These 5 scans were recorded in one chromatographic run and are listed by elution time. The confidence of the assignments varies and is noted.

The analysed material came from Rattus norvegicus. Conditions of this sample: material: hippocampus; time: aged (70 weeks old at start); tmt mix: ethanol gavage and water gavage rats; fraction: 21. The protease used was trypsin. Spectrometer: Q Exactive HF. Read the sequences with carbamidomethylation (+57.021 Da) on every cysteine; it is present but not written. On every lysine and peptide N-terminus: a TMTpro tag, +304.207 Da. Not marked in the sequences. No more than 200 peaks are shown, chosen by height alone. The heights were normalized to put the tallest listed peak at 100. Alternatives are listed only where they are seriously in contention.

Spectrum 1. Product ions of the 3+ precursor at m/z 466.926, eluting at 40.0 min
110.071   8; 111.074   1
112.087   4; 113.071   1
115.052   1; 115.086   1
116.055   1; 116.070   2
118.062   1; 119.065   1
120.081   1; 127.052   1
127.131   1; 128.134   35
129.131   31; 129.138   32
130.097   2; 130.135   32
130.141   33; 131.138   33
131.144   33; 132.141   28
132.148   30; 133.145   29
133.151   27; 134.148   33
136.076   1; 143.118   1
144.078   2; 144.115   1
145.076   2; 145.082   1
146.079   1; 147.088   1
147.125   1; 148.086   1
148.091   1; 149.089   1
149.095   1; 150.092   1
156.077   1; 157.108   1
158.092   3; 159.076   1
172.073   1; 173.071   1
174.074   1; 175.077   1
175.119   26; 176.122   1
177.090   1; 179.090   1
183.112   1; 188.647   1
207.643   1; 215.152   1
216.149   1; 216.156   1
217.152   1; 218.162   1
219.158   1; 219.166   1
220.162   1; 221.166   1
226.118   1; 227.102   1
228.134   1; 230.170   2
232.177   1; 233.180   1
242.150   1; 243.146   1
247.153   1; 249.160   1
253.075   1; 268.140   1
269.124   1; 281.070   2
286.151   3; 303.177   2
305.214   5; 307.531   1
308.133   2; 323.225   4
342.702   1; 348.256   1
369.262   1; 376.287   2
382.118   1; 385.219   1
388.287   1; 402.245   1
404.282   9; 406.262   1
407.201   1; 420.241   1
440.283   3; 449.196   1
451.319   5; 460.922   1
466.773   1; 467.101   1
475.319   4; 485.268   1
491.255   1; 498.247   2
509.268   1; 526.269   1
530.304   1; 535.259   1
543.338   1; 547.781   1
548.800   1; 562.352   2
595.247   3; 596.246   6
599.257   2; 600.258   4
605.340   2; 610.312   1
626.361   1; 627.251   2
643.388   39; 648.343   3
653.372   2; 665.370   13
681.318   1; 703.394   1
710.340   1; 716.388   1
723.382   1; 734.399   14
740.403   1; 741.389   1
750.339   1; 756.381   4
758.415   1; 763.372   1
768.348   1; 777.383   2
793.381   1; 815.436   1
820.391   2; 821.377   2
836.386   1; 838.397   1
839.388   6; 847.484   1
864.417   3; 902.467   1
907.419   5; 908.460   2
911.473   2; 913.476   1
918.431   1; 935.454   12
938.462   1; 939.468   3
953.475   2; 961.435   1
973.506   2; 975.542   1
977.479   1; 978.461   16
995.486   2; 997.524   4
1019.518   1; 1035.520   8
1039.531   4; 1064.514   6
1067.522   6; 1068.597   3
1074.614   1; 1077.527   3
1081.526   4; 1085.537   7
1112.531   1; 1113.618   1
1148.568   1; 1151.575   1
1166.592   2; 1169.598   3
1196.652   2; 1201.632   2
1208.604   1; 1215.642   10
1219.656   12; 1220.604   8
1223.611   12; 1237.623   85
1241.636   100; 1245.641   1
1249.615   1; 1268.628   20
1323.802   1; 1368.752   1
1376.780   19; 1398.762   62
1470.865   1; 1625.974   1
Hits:
1) VASGDLQVQR with a sodium ion in place of a proton (+21.982 Da); the site is not settled, highly likely
Matched peaks:
175.12 → y1
303.18 → y2
402.25 → y3
530.30 → y4
643.39 → y5
995.49 → y9
498.25 → y9++
404.28 → b1
475.32 → b2
562.35 → b3
756.38 → b5
997.52 → b7
157.11 → y1-H2O
158.09 → y1-NH3
286.15 → y2-NH3
385.22 → y3-NH3
626.36 → y5-NH3
763.37 → y6-NH3
820.39 → y7-NH3
907.42 → y8-NH3
977.48 → y9-H2O
978.46 → y9-NH3
376.29 → a1
460.92 → precursor-H2O+++
1398.76 → precursor
112.09 → immonium R-NH3
305.21 → intact tag
127.13 → reporter
128.13 → reporter
129.13 → reporter
129.14 → reporter
130.14 → reporter
130.14 → reporter
131.14 → reporter
131.14 → reporter
132.14 → reporter
132.15 → reporter
133.15 → reporter
133.15 → reporter
134.15 → reporter
176.12 → y1 M+1

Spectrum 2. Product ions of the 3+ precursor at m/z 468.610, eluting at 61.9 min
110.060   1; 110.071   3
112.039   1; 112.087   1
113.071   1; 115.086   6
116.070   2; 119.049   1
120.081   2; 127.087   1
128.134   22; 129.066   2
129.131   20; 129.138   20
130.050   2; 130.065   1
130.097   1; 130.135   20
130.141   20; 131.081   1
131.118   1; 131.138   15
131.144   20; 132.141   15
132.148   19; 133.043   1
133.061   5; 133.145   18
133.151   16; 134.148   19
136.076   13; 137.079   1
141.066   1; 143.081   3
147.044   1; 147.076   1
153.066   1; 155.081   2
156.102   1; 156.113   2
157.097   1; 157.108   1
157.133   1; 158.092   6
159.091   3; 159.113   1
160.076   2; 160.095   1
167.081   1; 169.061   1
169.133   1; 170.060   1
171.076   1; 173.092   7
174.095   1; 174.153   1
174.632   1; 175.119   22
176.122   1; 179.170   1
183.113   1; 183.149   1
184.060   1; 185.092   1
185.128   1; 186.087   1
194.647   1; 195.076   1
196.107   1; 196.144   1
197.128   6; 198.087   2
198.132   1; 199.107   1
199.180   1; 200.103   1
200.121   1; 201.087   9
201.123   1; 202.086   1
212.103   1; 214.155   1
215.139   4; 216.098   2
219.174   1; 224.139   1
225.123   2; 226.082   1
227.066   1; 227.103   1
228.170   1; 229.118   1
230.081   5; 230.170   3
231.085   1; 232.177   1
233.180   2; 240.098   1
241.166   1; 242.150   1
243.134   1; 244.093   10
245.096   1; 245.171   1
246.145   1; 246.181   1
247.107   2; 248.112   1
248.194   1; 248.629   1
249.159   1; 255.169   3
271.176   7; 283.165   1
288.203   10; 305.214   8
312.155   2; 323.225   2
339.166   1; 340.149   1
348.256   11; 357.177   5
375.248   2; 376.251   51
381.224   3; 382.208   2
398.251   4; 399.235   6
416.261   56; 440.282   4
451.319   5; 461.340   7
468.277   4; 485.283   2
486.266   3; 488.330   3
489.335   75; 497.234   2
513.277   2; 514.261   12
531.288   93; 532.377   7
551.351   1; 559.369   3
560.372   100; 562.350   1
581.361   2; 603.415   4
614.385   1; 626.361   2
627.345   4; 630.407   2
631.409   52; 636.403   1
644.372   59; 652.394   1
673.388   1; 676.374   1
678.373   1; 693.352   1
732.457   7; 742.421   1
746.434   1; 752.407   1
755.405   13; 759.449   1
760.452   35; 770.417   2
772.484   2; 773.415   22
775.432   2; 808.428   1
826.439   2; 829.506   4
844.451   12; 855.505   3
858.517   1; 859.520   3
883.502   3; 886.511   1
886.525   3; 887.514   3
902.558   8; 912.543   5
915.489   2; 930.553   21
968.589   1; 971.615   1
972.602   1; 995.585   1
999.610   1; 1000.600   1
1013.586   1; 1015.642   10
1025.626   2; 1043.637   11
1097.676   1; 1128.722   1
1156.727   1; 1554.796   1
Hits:
1) ALAAELN[+0.9840]QLR, almost certain
Matched peaks:
175.12 → y1
288.20 → y2
416.26 → y3
531.29 → y4
644.37 → y5
773.42 → y6
844.45 → y7
915.49 → y8
376.25 → b1
489.34 → b2
560.37 → b3
631.41 → b4
760.45 → b5
157.11 → y1-H2O
158.09 → y1-NH3
271.18 → y2-NH3
398.25 → y3-H2O
399.24 → y3-NH3
200.12 → y3-NH3++
513.28 → y4-H2O
514.26 → y4-NH3
627.35 → y5-NH3
755.41 → y6-H2O
826.44 → y7-H2O
348.26 → a1
461.34 → a2
532.38 → a3
603.42 → a4
732.46 → a5
115.09 → internal-AA-CO
143.08 → internal-AA
157.13 → internal-LA-CO
173.09 → internal-AE-CO
185.13 → internal-LA
201.09 → internal-AE
201.12 → internal-LN[+0.9840]-CO
214.16 → internal-QL-CO
215.14 → internal-EL-CO
216.10 → internal-N[+0.9840]Q-CO
225.12 → internal-EL-H2O
229.12 → internal-LN[+0.9840]
242.15 → internal-QL
243.13 → internal-EL
244.09 → internal-N[+0.9840]Q
357.18 → internal-LN[+0.9840]Q
112.09 → immonium R-NH3
305.21 → intact tag
128.13 → reporter
129.13 → reporter
129.14 → reporter
130.14 → reporter
130.14 → reporter
131.14 → reporter
131.14 → reporter
132.14 → reporter
132.15 → reporter
133.15 → reporter
133.15 → reporter
134.15 → reporter
174.10 → internal-AE-CO M+1
176.12 → y1 M+1
245.10 → internal-N[+0.9840]Q M+1

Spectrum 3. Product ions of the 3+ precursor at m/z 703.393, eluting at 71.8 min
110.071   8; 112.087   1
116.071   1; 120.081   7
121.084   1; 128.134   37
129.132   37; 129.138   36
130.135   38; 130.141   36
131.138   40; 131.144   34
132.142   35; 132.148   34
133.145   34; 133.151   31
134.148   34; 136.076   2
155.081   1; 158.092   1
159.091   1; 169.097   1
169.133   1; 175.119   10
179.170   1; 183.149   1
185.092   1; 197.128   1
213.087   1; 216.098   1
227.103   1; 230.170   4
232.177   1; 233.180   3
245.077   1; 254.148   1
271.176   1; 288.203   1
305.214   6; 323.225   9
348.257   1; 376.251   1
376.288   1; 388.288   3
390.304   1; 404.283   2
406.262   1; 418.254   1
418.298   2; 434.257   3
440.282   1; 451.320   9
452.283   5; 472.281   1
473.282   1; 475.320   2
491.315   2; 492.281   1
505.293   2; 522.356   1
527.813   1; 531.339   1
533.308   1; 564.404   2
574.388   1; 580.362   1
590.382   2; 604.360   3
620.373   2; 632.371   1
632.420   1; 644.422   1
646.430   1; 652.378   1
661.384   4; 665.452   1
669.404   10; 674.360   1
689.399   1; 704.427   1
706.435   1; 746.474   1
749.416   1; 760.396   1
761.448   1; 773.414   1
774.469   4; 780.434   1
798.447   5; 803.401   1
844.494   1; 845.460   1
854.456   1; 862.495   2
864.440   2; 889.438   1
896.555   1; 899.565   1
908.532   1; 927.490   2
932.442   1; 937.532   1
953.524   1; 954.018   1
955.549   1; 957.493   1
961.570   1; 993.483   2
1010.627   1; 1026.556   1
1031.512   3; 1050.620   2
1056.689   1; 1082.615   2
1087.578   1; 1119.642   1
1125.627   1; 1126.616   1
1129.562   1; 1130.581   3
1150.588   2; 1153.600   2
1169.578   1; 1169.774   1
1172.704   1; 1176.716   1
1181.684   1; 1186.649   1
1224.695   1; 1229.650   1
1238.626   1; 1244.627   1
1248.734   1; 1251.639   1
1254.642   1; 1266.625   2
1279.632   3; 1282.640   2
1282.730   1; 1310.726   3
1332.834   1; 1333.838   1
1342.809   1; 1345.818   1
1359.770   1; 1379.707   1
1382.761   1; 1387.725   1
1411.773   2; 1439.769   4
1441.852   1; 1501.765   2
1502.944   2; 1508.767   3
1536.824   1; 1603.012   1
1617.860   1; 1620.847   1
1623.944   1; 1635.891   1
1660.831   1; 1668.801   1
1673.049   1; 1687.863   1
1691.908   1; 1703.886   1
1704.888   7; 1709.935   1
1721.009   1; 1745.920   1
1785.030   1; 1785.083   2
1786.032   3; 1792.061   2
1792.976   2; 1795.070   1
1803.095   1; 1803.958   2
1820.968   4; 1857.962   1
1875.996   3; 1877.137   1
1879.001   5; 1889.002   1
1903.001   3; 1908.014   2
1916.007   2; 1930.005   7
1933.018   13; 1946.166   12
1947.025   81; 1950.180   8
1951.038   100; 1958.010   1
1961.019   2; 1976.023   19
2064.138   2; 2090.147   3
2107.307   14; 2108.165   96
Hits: no reliable match

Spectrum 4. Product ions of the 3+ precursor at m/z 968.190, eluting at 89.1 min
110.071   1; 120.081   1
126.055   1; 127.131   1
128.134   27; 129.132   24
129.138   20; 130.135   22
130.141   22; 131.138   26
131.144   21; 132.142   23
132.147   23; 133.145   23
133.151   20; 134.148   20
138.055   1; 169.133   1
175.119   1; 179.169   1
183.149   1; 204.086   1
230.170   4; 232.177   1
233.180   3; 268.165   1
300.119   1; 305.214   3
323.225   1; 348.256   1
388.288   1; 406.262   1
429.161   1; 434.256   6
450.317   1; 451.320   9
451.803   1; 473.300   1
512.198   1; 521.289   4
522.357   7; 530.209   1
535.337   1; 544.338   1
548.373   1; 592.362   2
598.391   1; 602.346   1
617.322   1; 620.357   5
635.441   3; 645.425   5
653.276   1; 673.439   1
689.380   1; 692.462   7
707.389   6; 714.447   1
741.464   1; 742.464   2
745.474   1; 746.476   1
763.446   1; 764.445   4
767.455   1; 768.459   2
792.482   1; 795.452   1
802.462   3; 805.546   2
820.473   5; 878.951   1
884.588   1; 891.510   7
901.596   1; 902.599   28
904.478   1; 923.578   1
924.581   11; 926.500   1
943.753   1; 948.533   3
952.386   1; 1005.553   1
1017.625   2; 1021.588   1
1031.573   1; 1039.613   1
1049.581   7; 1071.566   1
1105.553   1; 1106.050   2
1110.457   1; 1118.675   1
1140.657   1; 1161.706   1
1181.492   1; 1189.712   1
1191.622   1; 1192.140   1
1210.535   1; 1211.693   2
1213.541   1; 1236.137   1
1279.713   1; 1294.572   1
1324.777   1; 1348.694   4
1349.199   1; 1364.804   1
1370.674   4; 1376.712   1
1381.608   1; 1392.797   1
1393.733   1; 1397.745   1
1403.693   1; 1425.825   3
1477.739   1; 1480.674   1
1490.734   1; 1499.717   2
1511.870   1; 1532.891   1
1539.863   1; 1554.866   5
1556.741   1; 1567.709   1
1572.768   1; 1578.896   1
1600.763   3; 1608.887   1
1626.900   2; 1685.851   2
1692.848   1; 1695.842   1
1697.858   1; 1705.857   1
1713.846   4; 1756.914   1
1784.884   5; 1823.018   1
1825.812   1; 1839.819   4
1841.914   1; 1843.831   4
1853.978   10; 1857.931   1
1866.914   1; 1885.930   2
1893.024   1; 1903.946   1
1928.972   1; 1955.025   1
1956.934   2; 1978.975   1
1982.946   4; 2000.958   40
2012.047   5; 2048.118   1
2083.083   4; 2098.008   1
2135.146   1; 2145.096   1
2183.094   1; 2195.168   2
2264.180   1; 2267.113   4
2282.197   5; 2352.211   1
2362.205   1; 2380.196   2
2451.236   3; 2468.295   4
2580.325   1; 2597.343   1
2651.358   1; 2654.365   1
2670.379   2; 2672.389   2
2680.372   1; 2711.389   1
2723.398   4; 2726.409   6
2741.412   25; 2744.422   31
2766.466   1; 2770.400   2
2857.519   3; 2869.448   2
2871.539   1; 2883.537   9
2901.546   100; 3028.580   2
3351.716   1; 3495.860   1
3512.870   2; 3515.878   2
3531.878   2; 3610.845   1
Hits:
1) ESVSLAGTPSDETLATDPLGLAK plus a sodium ion in place of a proton (+21.982 Da), site not determined, highly likely
Matched peaks:
451.32 → y1
522.36 → y2
635.44 → y3
692.46 → y4
805.55 → y5
902.60 → y6
451.80 → y6++
1017.63 → y7
1118.68 → y8
1189.71 → y9
1554.87 → y12
1756.91 → y14
1853.98 → y15
1955.03 → y16
2012.05 → y17
2083.08 → y18
434.26 → b1
521.29 → b2
620.36 → b3
707.39 → b4
820.47 → b5
891.51 → b6
948.53 → b7
1049.58 → b8
1348.69 → b11
1499.72 → b12
1600.76 → b13
1713.85 → b14
1784.88 → b15
1885.93 → b16
2000.96 → b17
2098.01 → b18
602.35 → b3-H2O
689.38 → b4-H2O
802.46 → b5-H2O
1031.57 → b8-H2O
1695.84 → b14-H2O
1982.95 → b17-H2O
406.26 → a1
592.36 → a3
792.48 → a5
1021.59 → a8
1572.77 → a13
1685.85 → a14
1857.93 → a16
268.17 → internal-PLG
300.12 → internal-PSD
305.21 → intact tag
127.13 → reporter
128.13 → reporter
129.13 → reporter
129.14 → reporter
130.14 → reporter
130.14 → reporter
131.14 → reporter
131.14 → reporter
132.14 → reporter
132.15 → reporter
133.15 → reporter
133.15 → reporter
134.15 → reporter

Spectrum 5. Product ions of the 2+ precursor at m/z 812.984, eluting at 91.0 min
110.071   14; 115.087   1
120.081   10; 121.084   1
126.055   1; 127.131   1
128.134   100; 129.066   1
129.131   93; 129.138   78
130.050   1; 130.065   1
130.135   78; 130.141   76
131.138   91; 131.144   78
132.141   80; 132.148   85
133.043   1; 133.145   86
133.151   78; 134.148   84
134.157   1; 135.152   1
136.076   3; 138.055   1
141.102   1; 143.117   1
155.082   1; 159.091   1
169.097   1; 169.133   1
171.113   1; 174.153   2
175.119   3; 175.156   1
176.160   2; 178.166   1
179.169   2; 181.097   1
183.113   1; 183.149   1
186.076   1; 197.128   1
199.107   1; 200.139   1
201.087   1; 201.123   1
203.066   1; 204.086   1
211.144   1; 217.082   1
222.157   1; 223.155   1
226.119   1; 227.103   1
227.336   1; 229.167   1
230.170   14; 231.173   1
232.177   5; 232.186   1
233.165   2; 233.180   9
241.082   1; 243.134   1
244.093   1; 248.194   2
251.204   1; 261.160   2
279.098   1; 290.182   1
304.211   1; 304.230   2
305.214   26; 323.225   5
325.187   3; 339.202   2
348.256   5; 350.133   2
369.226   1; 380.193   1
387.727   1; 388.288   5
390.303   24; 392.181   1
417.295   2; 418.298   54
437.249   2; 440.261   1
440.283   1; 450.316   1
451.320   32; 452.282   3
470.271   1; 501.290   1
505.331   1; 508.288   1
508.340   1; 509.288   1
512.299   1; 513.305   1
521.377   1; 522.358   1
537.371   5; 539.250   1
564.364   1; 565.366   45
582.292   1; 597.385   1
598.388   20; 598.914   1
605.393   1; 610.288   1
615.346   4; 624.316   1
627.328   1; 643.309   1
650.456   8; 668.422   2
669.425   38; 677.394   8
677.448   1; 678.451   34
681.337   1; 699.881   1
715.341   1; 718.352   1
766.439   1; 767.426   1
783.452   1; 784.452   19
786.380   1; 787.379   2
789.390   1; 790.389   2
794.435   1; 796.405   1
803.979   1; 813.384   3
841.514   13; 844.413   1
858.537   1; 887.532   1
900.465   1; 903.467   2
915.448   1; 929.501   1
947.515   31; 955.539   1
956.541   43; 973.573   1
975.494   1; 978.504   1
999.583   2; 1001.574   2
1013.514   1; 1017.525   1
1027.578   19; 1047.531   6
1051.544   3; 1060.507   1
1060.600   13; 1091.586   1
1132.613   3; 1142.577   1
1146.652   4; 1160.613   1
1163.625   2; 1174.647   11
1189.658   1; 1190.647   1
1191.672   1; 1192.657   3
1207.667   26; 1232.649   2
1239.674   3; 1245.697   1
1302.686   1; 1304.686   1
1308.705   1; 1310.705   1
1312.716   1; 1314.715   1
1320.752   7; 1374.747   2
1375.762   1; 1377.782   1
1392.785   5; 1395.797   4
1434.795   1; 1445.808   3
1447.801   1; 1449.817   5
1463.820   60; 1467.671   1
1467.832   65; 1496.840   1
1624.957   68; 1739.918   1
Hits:
1) IFIYDAFK, almost certain
Matched peaks:
451.32 → y1
598.39 → y2
669.43 → y3
784.45 → y4
947.52 → y5
1060.60 → y6
1207.67 → y7
418.30 → b1
565.37 → b2
678.45 → b3
841.51 → b4
956.54 → b5
1027.58 → b6
1174.65 → b7
766.44 → y4-H2O
767.43 → y4-NH3
929.50 → y5-H2O
1189.66 → y7-H2O
1190.65 → y7-NH3
390.30 → a1
537.37 → a2
650.46 → a3
999.58 → a6
1146.65 → a7
803.98 → precursor-H2O++
1624.96 → precursor
233.17 → internal-FI-CO
261.16 → internal-FI
279.10 → internal-YD
350.13 → internal-YDA
392.18 → internal-IYD
539.25 → internal-FIYD
120.08 → immonium F
136.08 → immonium Y
305.21 → intact tag
127.13 → reporter
128.13 → reporter
129.13 → reporter
129.14 → reporter
130.14 → reporter
130.14 → reporter
131.14 → reporter
131.14 → reporter
132.14 → reporter
132.15 → reporter
133.15 → reporter
133.15 → reporter
134.15 → reporter
134.16 → reporter
135.15 → reporter
121.08 → immonium F M+1